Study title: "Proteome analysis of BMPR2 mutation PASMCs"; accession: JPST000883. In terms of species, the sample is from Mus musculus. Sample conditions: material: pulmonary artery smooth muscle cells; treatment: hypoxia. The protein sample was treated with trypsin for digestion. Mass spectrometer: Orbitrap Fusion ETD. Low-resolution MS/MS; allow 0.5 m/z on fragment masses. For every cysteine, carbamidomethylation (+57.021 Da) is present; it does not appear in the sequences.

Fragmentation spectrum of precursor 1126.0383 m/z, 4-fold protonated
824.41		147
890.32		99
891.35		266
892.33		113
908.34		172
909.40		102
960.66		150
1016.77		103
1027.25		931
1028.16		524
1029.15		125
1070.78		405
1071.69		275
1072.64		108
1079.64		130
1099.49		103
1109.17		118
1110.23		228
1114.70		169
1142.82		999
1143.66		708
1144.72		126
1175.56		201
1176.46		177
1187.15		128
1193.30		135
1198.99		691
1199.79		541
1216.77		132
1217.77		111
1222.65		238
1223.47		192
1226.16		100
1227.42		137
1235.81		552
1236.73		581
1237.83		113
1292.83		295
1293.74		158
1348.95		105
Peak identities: 1142.82 = y20++ or y29+++, 1027.25 = y17++, 1198.99 = y31+++, 1235.81 = y21++, 1070.78 = y18++, 891.35 = b8-NH3, 1175.56 = b11, 1176.46 = b11 iso1, 908.34 = b8, 892.33 = b8-NH3 iso1, 1348.95 = y23++, 909.40 = b8 iso1, 890.32 = b8-H2O
Match: NSIDDEYAPAVFQLNQLLWGSSPSGFMQWRPVAFSEEER
Conf.: 60%
Neutral mass: 4500.124 Da